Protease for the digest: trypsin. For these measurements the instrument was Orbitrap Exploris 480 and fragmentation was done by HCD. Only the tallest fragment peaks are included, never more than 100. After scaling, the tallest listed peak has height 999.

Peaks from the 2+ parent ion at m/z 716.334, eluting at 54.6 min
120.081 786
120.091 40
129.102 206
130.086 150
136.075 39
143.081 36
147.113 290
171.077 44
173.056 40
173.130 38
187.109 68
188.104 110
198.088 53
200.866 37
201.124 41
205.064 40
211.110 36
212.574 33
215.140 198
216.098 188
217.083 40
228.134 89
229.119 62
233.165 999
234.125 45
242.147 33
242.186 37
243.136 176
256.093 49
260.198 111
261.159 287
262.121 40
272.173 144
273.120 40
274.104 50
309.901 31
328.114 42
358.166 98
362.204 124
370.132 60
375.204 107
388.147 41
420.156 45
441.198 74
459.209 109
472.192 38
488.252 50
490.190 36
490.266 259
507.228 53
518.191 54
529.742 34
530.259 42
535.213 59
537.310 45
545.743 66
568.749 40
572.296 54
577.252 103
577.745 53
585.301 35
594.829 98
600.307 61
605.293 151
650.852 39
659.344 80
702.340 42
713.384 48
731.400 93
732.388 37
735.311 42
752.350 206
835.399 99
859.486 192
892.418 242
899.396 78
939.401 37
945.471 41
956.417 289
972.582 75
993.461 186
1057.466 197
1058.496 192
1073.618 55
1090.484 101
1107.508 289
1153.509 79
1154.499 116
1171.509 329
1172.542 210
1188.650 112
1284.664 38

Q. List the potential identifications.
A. FINTGM[Oxidation]FDGANTK
Confidence in the match: 99%

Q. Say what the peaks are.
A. immonium F = 120.081, y1-H2O = 129.102, y1-NH3 = 130.086, y1 = 147.113, DG internal = 173.056, NT-CO internal = 188.104, NT-H2O internal = 198.088, GM[Oxidation] internal = 205.064, NT internal = 216.098, IN internal = 228.134, a2 = 233.165, b2 = 261.159, NTG internal = 273.120, y3 = 362.204, b3 = 375.204, NTGM[Oxidation] internal = 420.156, y8-H2O++ = 441.198, y5 = 490.266, y11-H2O++ = 577.252, y11-NH3++ = 577.745, y6 = 605.293, y8-CH4SO = 835.399, y9-CH4SO = 892.418, y8 = 899.396, y9 = 956.417, y10-CH4SO = 993.461, y10 = 1057.466, y11-CH4SO = 1107.508, y11-H2O = 1153.509, y11 = 1171.509

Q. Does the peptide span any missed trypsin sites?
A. Missed sites: 0.

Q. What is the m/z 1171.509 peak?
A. The ion at m/z 1171.509 is y11, corresponding to the last 11 residues (NTGMFDGANTK), charge 1+.

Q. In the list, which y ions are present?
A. y1, y3, y5, y6, y8, y9, y10 and y11.

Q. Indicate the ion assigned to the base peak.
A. Assignment for m/z 233.165: a2, i.e. the first 2 residues (FI), charge 1+, minus CO.